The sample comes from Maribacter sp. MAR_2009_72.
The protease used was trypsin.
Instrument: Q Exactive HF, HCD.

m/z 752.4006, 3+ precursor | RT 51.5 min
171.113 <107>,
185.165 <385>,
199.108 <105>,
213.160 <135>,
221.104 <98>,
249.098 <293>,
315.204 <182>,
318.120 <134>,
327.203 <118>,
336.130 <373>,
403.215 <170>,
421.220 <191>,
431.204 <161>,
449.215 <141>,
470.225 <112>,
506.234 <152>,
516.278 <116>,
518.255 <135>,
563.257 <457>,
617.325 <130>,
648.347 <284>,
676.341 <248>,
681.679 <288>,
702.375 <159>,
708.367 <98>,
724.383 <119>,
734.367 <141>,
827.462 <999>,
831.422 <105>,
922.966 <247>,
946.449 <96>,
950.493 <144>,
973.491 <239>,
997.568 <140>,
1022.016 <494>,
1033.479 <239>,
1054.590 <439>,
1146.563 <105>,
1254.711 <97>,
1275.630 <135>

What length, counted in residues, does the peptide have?
Length: 22 residues.

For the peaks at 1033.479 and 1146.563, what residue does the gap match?
The spacing of 113.084 matches leucine or isoleucine (L/I), whose residue mass is 113.084.

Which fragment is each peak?
| m/z | ion |
|---|---|
| 315.20 | y3 |
| 516.28 | y5 |
| 702.38 | y7 |
| 831.42 | y8 |
| 946.45 | y9 |
| 1033.48 | y10 |
| 1146.56 | y11 |
| 922.97 | y18++ |
| 973.49 | y19++ |
| 1022.02 | y20++ |
| 681.68 | y20+++ |
| 213.16 | b2 |
| 185.17 | a2 |
| 470.23 | int. PTGVD |

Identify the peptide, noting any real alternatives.
LVPTGVDGIKEISDESVSNPAK
Confidence in the match: 0.99
Next best: n/a